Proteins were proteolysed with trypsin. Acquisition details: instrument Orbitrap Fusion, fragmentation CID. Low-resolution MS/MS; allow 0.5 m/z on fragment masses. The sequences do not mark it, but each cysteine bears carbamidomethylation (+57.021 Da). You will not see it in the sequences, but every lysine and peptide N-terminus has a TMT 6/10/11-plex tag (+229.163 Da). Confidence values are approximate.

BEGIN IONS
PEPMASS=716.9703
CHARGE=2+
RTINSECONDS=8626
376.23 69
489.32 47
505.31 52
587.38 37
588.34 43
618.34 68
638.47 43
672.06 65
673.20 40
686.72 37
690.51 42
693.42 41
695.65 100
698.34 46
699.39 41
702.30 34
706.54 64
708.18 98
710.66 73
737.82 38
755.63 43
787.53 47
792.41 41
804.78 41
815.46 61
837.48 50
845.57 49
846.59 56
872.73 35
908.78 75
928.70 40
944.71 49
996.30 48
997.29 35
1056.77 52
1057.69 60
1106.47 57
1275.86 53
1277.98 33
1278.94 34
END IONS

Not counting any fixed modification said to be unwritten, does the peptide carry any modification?
Nope.

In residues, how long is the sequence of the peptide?
It has 8 residues.

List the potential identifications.
FQIVQVLK
Assignment confidence: confident, 99%

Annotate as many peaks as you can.
708.18 → precursor-H2O++
376.23 → y1+
618.34 → b3+
815.46 → y5+
1057.69 → b7+
1056.77 → y7+
505.31 → b2+
944.71 → b6+
845.57 → b5+
489.32 → y2+
588.34 → y3+
928.70 → y6+

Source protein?
Lon protease homolog 2, peroxisomal (LONP2, Q86WA8), residues 108 to 115.